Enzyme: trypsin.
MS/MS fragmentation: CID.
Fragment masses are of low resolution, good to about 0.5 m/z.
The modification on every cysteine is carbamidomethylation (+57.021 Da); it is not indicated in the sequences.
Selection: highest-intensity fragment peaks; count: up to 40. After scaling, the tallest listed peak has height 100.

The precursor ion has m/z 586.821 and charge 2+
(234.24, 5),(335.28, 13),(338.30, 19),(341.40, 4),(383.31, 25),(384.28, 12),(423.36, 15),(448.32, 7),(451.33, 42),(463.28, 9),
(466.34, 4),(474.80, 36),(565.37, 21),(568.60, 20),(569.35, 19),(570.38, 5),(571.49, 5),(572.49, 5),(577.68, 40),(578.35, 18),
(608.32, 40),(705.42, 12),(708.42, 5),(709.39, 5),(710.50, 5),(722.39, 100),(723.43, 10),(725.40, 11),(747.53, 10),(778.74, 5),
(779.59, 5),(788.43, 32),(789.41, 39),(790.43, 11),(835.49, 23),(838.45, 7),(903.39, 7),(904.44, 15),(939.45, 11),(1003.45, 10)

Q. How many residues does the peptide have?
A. The peptide has 10 residues.

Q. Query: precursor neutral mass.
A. Multiplying (m/z − 1.00728) by 2 gives a neutral mass of 1171.627 Da.

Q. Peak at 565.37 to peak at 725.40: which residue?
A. gap=160.03; residue=cysteine (C) with carbamidomethylation; residue mass=160.03

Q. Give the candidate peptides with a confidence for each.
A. (-17.03)-QLLLNCLTSK [secure]

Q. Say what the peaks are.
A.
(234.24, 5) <y2>,(335.28, 13) <y3>,(338.30, 19) <b3>,(341.40, 4) <?>,(383.31, 25) <?>,(384.28, 12) <?>,(423.36, 15) <a4>,(448.32, 7) <y4>,(451.33, 42) <b4>,(463.28, 9) <?>,
(466.34, 4) <?>,(474.80, 36) <y8++>,(565.37, 21) <b5>,(568.60, 20) <?>,(569.35, 19) <?>,(570.38, 5) <?>,(571.49, 5) <?>,(572.49, 5) <?>,(577.68, 40) <prec-H2O++>,(578.35, 18) <?>,
(608.32, 40) <y5>,(705.42, 12) <y6-NH3>,(708.42, 5) <b6-NH3>,(709.39, 5) <?>,(710.50, 5) <?>,(722.39, 100) <y6>,(723.43, 10) <y6 isotope>,(725.40, 11) <b6>,(747.53, 10) <?>,(778.74, 5) <?>,
(779.59, 5) <?>,(788.43, 32) <?>,(789.41, 39) <?>,(790.43, 11) <?>,(835.49, 23) <y7>,(838.45, 7) <b7>,(903.39, 7) <?>,(904.44, 15) <?>,(939.45, 11) <b8>,(1003.45, 10) <?>

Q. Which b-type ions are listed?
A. b3, b4, b5, b6, b7 and b8.

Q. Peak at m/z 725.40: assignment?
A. The peak at m/z 725.40 comes from b6, that is, the first 6 residues (QLLLNC), charge 1+.

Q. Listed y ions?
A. y2, y3, y4, y5, y6, y7 and y8.